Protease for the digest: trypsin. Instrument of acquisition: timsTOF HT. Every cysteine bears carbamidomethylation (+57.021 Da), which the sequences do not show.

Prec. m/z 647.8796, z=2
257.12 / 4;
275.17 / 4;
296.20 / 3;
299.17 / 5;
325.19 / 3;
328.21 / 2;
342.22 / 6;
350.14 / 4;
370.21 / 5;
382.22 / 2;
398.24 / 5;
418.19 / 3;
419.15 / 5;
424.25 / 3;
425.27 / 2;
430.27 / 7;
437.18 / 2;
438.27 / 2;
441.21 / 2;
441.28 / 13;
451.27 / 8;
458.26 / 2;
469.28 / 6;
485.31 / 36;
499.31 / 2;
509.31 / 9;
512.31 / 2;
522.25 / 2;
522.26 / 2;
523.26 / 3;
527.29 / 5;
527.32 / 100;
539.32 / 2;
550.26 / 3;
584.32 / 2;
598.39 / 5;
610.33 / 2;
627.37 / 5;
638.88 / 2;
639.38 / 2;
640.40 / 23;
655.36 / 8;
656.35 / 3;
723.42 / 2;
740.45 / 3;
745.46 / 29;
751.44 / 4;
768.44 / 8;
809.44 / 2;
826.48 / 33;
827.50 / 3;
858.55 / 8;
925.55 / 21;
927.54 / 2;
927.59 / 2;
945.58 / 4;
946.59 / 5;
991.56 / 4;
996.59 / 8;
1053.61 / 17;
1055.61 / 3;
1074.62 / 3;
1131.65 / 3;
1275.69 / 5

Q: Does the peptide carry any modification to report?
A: No, there is none to report.

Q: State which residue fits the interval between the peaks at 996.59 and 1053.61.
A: The distance between the peaks is 57.02, which fits the residue mass of glycine (G), 57.02.

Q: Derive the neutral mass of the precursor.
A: 1293.745 Da, calculated as (m/z − 1.00728) × 2.

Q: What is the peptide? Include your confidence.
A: AGIGAVWLPPVSK
P(correct): 99%

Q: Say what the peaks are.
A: 299.17 b4+ | 342.22 a5+ | 370.21 b5+ | 430.27 y4+ | 441.28 a6+ | 451.27 b6-H2O+ | 469.28 b6+ | 509.31 y5-H2O+ | 527.32 y5+ | 627.37 a7+ | 638.88 p-H2O++ | 639.38 p-H2O++ M+1 | 640.40 y6+ | 655.36 b7+ | 740.45 a8+ | 768.44 b8+ | 826.48 y7+ | 925.55 y8+ | 996.59 y9+ | 1053.61 y10+
Likely also present: YGESIFIPLGAK/2 at m/z 647.85, with 275.17 y3+ | 350.14 b3+ | 485.31 y5+ | 550.26 b5+ | 745.46 y7+ | 858.55 y8+ | 945.58 y9+ | 1074.62 y10+ | 1131.65 y11+